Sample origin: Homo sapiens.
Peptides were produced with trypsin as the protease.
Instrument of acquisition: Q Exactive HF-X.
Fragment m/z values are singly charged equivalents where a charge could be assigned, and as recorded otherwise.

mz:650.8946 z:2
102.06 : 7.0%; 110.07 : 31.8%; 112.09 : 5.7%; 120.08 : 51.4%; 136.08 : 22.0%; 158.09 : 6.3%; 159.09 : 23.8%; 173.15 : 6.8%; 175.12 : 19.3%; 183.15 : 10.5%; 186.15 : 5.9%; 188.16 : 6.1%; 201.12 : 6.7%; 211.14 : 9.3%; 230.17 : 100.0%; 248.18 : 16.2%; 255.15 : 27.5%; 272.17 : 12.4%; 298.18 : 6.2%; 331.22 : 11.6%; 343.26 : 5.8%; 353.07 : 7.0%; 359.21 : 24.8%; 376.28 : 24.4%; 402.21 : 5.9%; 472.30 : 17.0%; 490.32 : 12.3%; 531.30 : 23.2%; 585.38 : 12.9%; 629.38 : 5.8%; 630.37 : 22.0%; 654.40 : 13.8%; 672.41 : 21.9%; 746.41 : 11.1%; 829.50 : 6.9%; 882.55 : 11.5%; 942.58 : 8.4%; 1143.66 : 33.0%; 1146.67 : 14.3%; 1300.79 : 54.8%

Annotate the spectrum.
175.12  y1
272.17  y2
629.38  y5
829.50  y7
942.58  y8
359.21  b1
472.30  b2
585.38  b3
672.41  b4
882.55  b6
158.09  y1-17
255.15  y2-17
402.21  y3-17
654.40  b4-18
331.22  a1
1300.79  precursor
298.18  int(LSP)
102.06  E immonium
112.09  R-17 immonium
120.08  F immonium
230.17  tag ion

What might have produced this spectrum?
1) [TMT6plex]-EILSPLFPR	confident, 99%

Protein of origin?
Protein TASOR 2 (TASOR2, Q5VWN6), residues 672 to 680.

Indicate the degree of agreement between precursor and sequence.
Against the calculated m/z of 650.8950, the error is -0.5 ppm.

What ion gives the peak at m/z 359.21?
The peak at m/z 359.21 comes from b1, that is, the first residue (E), charge 1+.

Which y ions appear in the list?
y1, y2, y5, y7 and y8.